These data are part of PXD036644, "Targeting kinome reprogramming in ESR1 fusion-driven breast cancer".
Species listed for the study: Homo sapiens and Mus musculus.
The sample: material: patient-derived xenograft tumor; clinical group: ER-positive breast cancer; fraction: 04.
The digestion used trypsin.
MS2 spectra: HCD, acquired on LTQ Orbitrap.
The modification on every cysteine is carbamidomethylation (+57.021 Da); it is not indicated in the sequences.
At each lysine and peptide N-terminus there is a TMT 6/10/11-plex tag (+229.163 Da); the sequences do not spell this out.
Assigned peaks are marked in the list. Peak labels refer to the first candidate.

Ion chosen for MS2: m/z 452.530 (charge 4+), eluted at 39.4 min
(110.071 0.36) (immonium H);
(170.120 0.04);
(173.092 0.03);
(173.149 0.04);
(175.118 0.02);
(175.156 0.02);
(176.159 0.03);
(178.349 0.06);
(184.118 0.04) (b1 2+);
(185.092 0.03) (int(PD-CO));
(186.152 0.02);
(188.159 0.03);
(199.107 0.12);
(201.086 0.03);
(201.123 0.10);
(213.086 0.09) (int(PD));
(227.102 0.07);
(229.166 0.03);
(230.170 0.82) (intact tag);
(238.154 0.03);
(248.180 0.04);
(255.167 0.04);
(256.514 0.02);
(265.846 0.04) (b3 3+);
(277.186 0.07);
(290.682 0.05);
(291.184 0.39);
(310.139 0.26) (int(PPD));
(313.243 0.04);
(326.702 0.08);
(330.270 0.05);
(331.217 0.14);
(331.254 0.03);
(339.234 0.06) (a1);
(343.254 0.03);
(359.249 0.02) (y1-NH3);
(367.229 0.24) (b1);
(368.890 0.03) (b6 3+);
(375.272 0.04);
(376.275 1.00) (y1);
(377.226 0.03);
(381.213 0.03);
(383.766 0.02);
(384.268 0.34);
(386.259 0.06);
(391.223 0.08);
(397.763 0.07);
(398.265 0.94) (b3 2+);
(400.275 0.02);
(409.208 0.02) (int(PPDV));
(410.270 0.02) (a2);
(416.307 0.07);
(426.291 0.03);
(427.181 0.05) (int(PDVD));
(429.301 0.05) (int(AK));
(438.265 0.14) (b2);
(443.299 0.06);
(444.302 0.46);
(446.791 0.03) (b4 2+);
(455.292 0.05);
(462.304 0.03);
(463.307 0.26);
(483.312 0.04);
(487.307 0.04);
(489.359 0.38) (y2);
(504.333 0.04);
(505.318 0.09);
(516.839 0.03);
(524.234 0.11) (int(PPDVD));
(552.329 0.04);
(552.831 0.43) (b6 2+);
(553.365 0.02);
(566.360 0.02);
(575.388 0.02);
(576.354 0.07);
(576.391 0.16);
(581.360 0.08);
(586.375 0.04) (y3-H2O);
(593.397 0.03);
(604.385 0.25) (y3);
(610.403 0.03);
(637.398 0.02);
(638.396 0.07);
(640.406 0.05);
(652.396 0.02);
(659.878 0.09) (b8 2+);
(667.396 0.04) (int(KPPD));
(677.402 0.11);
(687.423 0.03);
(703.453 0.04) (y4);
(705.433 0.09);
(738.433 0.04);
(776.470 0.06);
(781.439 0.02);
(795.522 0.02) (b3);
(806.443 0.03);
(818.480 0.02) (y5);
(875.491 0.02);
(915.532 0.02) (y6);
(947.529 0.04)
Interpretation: HAKPPDVDLK, 99%
Molecular formula: C74[13C]12H142N17[15N]3O21
Precursor neutral mass: 1806.091 Da
Order not shown by the fragments: none
Another precursor seems to contribute: TIHAELSK (3+), giving b2 444.302, y2 463.307, y3 576.391, b3 581.360, b4 652.396, y4 705.433, y5 776.470, b5 781.439